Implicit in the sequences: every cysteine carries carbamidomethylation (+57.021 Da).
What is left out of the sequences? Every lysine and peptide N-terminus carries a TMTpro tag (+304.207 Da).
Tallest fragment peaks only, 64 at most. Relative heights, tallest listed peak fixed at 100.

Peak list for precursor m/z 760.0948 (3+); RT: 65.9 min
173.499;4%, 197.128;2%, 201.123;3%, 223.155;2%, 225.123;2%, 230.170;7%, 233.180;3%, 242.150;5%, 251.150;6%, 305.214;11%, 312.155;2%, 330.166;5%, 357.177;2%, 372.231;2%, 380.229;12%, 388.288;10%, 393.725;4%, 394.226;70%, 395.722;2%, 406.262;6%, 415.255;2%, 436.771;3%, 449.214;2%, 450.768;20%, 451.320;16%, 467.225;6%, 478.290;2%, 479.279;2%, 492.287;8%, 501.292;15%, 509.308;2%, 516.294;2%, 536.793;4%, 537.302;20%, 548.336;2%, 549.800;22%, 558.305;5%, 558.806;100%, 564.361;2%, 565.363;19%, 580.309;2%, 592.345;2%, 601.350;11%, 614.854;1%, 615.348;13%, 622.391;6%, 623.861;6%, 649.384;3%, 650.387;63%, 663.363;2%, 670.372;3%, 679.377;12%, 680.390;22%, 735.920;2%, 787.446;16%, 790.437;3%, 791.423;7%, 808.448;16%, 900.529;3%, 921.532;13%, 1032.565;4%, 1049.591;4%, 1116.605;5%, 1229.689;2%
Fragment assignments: y1 +K = 451.32, y2 +N = 565.36, y3 +D = 680.39, y4 +Q = 808.45, y5 +L = 921.53, y6 +Q = 1049.59, b1 +T = 406.26, b2 +M = 537.30, b3 +L = 650.39, b4 +H = 787.45, b4^2+ = 394.23, b5 +L = 900.53, b5^2+ = 450.77, b6^2+ +T = 501.29, b7 +D = 1116.61, b7^2+ = 558.81, b8 +I = 1229.69, b8^2+ = 615.35, b9^2+ +Q = 679.38, b10^2+ +L = 735.92, y2-NH3 = 548.34, y3-NH3 = 663.36, y4-H2O = 790.44, y4-NH3 = 791.42, y4-H2O^2+ = 395.72, y6-NH3 = 1032.57, y6-H2O^2+ = 516.29, b6-H2O^2+ = 492.29, b7-H2O^2+ = 549.80, b9-H2O^2+ = 670.37, a2 = 509.31, a3 = 622.39, int(LH-CO) = 223.16, int(IQ) = 242.15, int(LH) = 251.15, int(LTD-H2O) = 312.16, int(LTD) = 330.17, int(DIQ) = 357.18, int(HLTD) = 467.23, intact tag = 305.21
ID: TMLHLTDIQLQDNK
Conf.: confident, 99%
Molecular formula: C87[13C]14H170N22[15N]4O30S | Calculated mass: 2277.2648 Da | Precursor error: -1.0 ppm | Intensity explained: 85% | Backbone bonds with an ion: 13 of 13 | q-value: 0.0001 | Source protein: Phosphatidylinositol-3-phosphatase SAC1 (Sacm1l, Q9ES21) | Organism: Rattus norvegicus | Stretches of unproven order: none

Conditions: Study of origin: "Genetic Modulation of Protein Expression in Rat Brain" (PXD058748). Material from Rattus norvegicus was analysed. Protease for the digest: trypsin. Mass spectrometer: Orbitrap Fusion. Fragmentation method: HCD.